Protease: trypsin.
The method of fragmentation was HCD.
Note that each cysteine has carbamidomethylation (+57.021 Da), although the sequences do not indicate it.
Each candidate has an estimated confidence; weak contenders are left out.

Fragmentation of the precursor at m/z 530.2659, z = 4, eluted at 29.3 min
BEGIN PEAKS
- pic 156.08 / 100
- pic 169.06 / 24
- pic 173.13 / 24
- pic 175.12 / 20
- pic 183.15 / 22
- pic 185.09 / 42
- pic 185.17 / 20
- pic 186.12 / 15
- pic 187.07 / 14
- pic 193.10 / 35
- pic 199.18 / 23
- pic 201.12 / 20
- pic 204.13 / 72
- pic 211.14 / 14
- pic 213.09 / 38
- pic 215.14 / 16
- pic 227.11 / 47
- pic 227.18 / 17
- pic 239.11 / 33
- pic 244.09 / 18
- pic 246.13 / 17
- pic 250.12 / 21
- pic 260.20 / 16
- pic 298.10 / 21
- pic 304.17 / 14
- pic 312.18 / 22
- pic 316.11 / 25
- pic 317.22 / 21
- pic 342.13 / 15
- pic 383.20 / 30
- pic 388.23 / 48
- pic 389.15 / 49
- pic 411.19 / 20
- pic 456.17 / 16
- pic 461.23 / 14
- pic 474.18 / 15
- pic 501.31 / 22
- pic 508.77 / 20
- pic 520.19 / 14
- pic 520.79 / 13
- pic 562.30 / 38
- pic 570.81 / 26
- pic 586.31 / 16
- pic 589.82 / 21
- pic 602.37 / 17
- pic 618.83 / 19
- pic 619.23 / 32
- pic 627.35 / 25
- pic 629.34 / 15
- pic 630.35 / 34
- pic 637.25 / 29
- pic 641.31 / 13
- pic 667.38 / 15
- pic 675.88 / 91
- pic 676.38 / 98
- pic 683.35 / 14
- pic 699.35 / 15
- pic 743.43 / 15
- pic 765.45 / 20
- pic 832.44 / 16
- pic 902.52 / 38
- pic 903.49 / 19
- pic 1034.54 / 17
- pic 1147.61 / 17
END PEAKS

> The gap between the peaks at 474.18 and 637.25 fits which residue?
The match is tyrosine (Y): gap 163.07, residue mass 163.06.

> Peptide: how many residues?
The peptide has 18 residues.

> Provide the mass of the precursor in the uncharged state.
Taking the proton mass 1.00728 off the m/z and then multiplying by 4 gives 2117.034 Da.

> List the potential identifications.
ETENYMPLTHHYATLLGK, probability 99%

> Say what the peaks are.
204.13 [y2 +GK], 317.22 [y3 +L], 765.45 [y7], 902.52 [y8 +H], 570.81 [y10²⁺ +TH], 627.35 [y11²⁺ +L], 675.88 [y12²⁺ +P], 474.18 [b4], 637.25 [b5 +Y], 186.12 [y2-H2O], 562.30 [y10-NH3²⁺], 667.38 [y12-NH3²⁺], 213.09 [b2-H2O], 342.13 [b3-H2O], 456.17 [b4-H2O], 619.23 [b5-H2O], 586.31 [int(PLTHH)], 676.38 [y12²⁺ isotope]

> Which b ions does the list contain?
b4 and b5.

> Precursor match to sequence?
The theoretical value, m/z 530.2636, yields a relative error of +4.4 ppm.

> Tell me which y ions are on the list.
y2, y3, y7, y8, y10, y11 and y12.